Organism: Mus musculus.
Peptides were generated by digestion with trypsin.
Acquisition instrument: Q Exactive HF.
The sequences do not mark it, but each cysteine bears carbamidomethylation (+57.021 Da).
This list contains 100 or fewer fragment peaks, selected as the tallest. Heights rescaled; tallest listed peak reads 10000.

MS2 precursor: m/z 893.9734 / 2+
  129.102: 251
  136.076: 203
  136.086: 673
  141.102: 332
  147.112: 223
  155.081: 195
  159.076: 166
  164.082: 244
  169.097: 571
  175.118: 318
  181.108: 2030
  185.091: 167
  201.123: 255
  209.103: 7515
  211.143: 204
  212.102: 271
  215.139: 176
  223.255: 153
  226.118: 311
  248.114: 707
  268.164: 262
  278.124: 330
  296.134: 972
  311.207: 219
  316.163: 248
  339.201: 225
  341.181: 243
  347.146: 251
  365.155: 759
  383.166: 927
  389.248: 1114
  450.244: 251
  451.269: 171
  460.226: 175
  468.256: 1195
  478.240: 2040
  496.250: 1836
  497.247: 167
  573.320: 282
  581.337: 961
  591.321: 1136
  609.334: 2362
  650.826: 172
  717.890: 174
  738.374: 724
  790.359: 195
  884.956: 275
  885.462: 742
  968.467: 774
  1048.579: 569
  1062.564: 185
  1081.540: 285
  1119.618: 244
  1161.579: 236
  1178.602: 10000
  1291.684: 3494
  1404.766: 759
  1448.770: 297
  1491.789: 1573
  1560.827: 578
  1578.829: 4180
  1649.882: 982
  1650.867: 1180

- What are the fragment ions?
  175.118 -> y1, 389.248 -> y3, 738.374 -> y6, 968.467 -> y8, 1081.540 -> y9, 1178.602 -> y10, 1291.684 -> y11, 1404.766 -> y12, 1491.789 -> y13, 1578.829 -> y14, 1649.882 -> y15, 209.103 -> b2, 296.134 -> b3, 383.166 -> b4, 496.250 -> b5, 609.334 -> b6, 1161.579 -> y10-NH3, 1560.827 -> y14-H2O, 278.124 -> b3-H2O, 365.155 -> b4-H2O, 478.240 -> b5-H2O, 181.108 -> a2, 468.256 -> a5, 581.337 -> a6, 884.956 -> prec-H2O 2+, 885.462 -> prec-NH3 2+, 159.076 -> int AS, 201.123 -> int SI, 211.143 -> int LP, 215.139 -> int IT

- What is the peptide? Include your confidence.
  HASSILPITEFSDITR (secure)

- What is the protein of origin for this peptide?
  Lamina-associated polypeptide 2, isoforms beta/delta/epsilon/gamma (Tmpo, Q61029), residues 303 to 318.